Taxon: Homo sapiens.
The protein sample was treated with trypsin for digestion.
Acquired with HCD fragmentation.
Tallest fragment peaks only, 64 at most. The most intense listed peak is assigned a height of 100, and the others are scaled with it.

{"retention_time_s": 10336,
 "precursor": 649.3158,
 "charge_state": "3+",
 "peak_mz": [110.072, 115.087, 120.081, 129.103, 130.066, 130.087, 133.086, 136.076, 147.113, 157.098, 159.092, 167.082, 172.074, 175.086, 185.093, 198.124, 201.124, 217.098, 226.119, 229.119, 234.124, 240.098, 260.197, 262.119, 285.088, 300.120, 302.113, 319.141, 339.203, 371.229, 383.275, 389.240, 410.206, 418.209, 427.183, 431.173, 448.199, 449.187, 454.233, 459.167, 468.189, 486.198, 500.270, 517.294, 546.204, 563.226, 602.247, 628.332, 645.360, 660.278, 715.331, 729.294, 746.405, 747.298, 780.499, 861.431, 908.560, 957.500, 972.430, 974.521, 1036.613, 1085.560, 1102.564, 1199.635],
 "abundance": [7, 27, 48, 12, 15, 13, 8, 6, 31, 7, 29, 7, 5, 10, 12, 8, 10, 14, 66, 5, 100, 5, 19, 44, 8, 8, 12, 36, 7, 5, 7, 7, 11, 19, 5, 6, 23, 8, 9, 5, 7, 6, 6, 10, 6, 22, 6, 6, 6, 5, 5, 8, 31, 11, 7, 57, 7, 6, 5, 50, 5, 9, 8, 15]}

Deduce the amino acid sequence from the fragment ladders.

Since the precursor at m/z 649.3158 has charge 3+, its neutral mass is 1944.926 Da.

From a start of water plus a proton (19.018), the y ions read from the C-terminal end:
y1 147.113: +128.095 = K
y2 260.197: +113.084 = L/I
y3 389.240: +129.043 = E
y4 517.294: +128.054 = Q
y5 645.360: +128.066 = Q
y6 746.405: +101.045 = T
y7 861.431: +115.026 = D
y8 974.521: +113.090 = L/I
y9 1102.564: +128.043 = Q
y10 1199.635: +97.071 = P
Remainder from the last y ion to MH+: 746.30 = residues left unassigned

With a proton (1.007) as the starting point, the b ladder from the N-terminus reads:
b2 262.119: +261.112 = possibly F + N
b3 448.199: +186.080 = W
b4 563.226: +115.027 = D
b5 660.278: +97.052 = P
b? 972.430: +312.152 = residues left unassigned

From b 660.278, y 1199.635 and the neutral mass: 87.03 = S

Reading, N- to C-terminus: {261.112}WDPSPQLDTQQELK (unresolved stretches are given as masses). Each L may be isoleucine.

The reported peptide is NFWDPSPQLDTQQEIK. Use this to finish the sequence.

261.112 Da is NF, whose residues add up to 261.111.
Total: 1944.922 Da calculated, 1944.926 Da from the precursor.

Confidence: 99%
Peaks accounted for: y1 = 147.11, y2 = 260.20, y3 = 389.24, y4 = 517.29, y5 = 645.36, y6 = 746.41, y7 = 861.43, y8 = 974.52, y9 = 1102.56, y10 = 1199.64, b2 = 262.12, b3 = 448.20, b4 = 563.23, b5 = 660.28, b8 = 972.43, y1-H2O = 129.10, y1-NH3 = 130.09, y3-H2O = 371.23, y4-NH3 = 500.27, y5-NH3 = 628.33, y8-NH3 = 957.50, y9-NH3 = 1085.56, b3-NH3 = 431.17, b4-NH3 = 546.20, b6-H2O = 729.29, a2 = 234.12, int PS-CO = 157.10, int PS-H2O = 167.08, int PS = 185.09, int PQ-CO = 198.12, int LD-CO = 201.12, int PQ = 226.12, int LD = 229.12, int DPS = 300.12, int WD = 302.11, int PQL = 339.20, int PSPQ = 410.21, int PQLD = 454.23, int WDPS = 486.20, immonium F = 120.08, immonium W = 159.09